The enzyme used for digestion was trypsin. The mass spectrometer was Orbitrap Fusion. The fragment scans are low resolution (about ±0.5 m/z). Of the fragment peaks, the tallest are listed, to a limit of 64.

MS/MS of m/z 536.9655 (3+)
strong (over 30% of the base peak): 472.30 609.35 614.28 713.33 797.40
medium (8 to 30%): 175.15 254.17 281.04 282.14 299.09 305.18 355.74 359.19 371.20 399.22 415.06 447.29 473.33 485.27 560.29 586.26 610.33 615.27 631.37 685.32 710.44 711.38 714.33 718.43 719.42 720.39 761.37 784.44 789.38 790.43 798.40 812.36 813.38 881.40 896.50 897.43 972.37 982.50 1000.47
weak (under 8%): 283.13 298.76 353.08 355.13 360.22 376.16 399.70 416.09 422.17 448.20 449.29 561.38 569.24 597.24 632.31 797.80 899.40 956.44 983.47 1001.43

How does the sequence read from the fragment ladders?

Precursor: m/z 536.9655; charge: 3+; neutral mass: 1607.875 Da.

y series from the C-terminal end, starting value H2O + H+ (19.018):
y1 175.15: +156.13 = R
y3 359.19: +184.04 = a gap that may be A + L/I, or P + S (this step gives no order)
y4 472.30: +113.11 = L/I
y5 609.35: +137.05 = H
y6 710.44: +101.09 = T
y7 797.40: +86.96 = S
y8 896.50: +99.10 = V
Remaining mass between the last y ion and MH+: 712.38 = a gap (residues unknown)

b series | from N-terminus | start H+ (1.007):
b? 371.20: +370.19 = a gap (residues unknown)
b? 485.27: +114.07 = possibly N, or G + G
b? 614.28: +129.01 = E
b? 713.33: +99.05 = V
b? 812.36: +99.03 = V
b? 899.40: +87.04 = S
b? 1000.47: +101.07 = T

That gives (370.19 Da)(114.07 Da)EVVSTHL(184.04 Da)R; these steps do not settle the rest. Mass does not tell L from I, so L stands for either.

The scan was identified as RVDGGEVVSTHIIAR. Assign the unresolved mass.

RVD accounts for the 370.19 gap (calc. 370.196).
GG accounts for the 114.07 gap (calc. 114.043).
IA accounts for the 184.04 gap (calc. 184.121).
The peptide's calculated mass is 1607.874 Da.

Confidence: 99%
Peak labels:
mz,ion
614.28,b6
713.33,b7
797.40,y7
609.35,y5
472.30,y4
615.27,b6 isotope
359.19,y3
714.33,b7 isotope
710.44,y6
896.50,y8
305.18,y5 2+
175.15,y1
812.36,b8
610.33,y5 isotope
560.29,b11-H2O 2+
473.33,y4 isotope
1000.47,b10
711.38,y6 isotope
982.50,b10-H2O
399.22,y7 2+
897.43,y8 isotope
371.20,b3
881.40,b9-H2O
586.26,a6
813.38,b8 isotope
485.27,b5
355.74,y6 2+
569.24,b11 2+
353.08,b3-H2O
899.40,b9
597.24,b6-NH3
360.22,y3 isotope
1001.43,b10 isotope